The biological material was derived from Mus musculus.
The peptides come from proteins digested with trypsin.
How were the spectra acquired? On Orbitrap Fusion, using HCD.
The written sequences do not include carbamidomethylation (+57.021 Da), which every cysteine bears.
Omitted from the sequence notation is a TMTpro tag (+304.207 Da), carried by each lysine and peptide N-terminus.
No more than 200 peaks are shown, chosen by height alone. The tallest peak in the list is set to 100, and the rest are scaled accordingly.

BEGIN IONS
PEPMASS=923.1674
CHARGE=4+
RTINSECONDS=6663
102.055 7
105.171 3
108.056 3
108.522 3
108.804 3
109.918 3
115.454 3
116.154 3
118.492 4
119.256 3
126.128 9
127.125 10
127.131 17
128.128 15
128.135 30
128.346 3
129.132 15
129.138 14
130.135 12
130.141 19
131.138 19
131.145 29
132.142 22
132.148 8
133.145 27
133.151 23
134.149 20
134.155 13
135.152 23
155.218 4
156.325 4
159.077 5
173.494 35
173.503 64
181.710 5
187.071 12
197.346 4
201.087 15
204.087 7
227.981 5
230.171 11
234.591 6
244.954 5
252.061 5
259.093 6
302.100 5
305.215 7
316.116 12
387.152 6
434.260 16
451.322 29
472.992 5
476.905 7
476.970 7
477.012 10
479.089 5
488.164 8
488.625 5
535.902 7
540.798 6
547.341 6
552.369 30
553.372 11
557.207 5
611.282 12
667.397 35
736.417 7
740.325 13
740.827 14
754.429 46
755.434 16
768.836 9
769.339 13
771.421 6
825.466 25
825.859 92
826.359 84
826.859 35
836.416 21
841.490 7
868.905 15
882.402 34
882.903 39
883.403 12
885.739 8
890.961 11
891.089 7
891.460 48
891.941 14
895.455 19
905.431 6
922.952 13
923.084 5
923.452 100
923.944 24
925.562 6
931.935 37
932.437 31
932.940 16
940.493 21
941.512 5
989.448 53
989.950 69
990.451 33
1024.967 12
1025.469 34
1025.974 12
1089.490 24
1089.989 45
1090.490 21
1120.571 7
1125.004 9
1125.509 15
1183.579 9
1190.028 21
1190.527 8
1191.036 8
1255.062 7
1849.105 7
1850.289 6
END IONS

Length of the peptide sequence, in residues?
It has 28 residues.

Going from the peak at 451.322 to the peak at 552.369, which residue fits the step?
For a gap of 101.047, the match is threonine (T), with residue mass 101.048.

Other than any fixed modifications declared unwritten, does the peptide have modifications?
No modification to report.

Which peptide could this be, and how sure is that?
EEERDEEEEGNIVDAEAEEGDADASDTK
Confidence: 0.99
Alternatives: none in contention

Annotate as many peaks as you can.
{"451.322": "y1", "552.369": "y2", "667.397": "y3", "754.429": "y4", "825.466": "y5", "940.493": "y6", "1183.579": "y9", "434.260": "b1", "611.282": "b7++", "740.325": "b9++", "768.836": "b10++", "825.859": "b11++", "882.402": "b12++", "931.935": "b13++", "989.448": "b14++", "1024.967": "b15++", "1089.490": "b16++", "1125.004": "b17++", "736.417": "y4-H2O", "159.077": "int. AS", "187.071": "int. EG", "201.087": "int. AE", "259.093": "int. EE", "302.100": "int. EGD", "316.116": "int. EEG", "387.152": "int. DAEA", "102.055": "imm. E", "305.215": "intact tag", "126.128": "reporter", "127.125": "reporter", "127.131": "reporter", "128.128": "reporter", "128.135": "reporter", "129.132": "reporter", "129.138": "reporter", "130.135": "reporter", "130.141": "reporter", "131.138": "reporter", "131.145": "reporter", "132.142": "reporter", "132.148": "reporter", "133.145": "reporter", "133.151": "reporter", "134.149": "reporter", "134.155": "reporter", "135.152": "reporter", "553.372": "y2 M+1", "740.827": "b9++ M+1", "755.434": "y4 M+1", "769.339": "b10++ M+1", "826.359": "b11++ M+1", "826.859": "b11++ M+2", "882.903": "b12++ M+1", "883.403": "b12++ M+2", "932.437": "b13++ M+1", "932.940": "b13++ M+2", "989.950": "b14++ M+1", "990.451": "b14++ M+2", "1089.989": "b16++ M+1", "1090.490": "b16++ M+2", "1125.509": "b17++ M+1"}

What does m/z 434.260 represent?
m/z 434.260 corresponds to b1, i.e. the first residue (E), charge 1+.

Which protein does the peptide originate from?
DNA-directed RNA polymerase I subunit RPA1 (Polr1a, O35134), residues 1396 to 1423.

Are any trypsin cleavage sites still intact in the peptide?
1; cleavage was missed after R4.

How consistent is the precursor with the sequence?
Theoretical m/z 923.1693; mass error -2.1 ppm.